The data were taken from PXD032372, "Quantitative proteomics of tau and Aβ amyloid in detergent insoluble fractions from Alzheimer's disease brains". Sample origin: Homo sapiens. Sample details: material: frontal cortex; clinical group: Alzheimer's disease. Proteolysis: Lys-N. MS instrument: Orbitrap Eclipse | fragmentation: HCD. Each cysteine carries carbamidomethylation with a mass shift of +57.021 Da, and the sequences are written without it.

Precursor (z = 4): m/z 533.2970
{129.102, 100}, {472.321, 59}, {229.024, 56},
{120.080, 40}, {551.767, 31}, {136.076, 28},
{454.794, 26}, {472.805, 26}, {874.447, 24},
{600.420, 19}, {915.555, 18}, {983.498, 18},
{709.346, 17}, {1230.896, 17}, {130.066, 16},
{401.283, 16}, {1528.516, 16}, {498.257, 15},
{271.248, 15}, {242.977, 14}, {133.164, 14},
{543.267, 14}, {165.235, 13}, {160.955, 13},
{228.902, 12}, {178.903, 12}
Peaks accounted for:
401.283,y3 +LIR
472.321,y4 +A
600.420,y5 +K
915.555,y8 +SDI
551.767,b9++
709.346,b12++ +LSD
136.076,Imm-Y
Rank 1: KHRDYETATLSDIKALIR [high]
Precursor error: -0.2 ppm | Bond coverage: 6 of 17 | From protein: Alpha-actinin-4 (ACTN4, O43707) | Organism: Homo sapiens | Order taken from the database: K1-T9, S11-D12, L16-R18